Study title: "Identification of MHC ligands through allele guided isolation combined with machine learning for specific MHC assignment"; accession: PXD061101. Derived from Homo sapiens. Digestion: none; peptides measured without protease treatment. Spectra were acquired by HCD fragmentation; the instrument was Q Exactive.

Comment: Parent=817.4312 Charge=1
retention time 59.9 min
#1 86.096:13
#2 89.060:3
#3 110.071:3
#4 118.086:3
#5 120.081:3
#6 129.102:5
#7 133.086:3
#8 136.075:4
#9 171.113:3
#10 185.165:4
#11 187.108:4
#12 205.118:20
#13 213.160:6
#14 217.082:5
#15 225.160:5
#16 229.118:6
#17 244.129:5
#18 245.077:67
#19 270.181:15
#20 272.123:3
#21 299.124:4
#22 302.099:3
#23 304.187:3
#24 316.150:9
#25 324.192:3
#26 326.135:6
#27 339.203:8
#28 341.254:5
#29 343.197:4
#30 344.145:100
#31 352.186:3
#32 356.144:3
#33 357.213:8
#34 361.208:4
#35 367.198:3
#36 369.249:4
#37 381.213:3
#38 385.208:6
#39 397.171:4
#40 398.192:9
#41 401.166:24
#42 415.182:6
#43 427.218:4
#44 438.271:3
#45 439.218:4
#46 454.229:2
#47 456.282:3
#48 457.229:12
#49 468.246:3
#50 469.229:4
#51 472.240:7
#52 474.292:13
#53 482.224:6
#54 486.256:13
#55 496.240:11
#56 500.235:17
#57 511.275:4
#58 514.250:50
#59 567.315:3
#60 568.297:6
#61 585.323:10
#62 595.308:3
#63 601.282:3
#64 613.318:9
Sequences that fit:
#1 DEVIGVSV	high
Modified residues: none; Formula: C35H60N8O14; Explained intensity: 70%; Bonds covered: 6 of 7; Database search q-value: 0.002; From protein: Eukaryotic translation initiation factor 4E type 3 (EIF4E3, Q8N5X7); Species: Homo sapiens; Stretches of unproven order: D1-E2
Fragment matches:
- 118.086: y1
- 205.118: y2
- 304.187: y3
- 361.208: y4
- 474.292: y5
- 245.077: b2
- 344.145: b3
- 457.229: b4
- 514.250: b5
- 613.318: b6
- 187.108: y2-H2O
- 343.197: y4-H2O
- 456.282: y5-H2O
- 439.218: b4-H2O
- 496.240: b5-H2O
- 595.308: b6-H2O
- 217.082: a2
- 316.150: a3
- 486.256: a5
- 585.323: a6
- 171.113: internal IG
- 185.165: internal VI-CO
- 213.160: internal VI
- 229.118: internal EV
- 244.129: internal GVS
- 270.181: internal VIG
- 357.213: internal IGVS
- 369.249: internal VIGV
- 86.096: imm(L/I)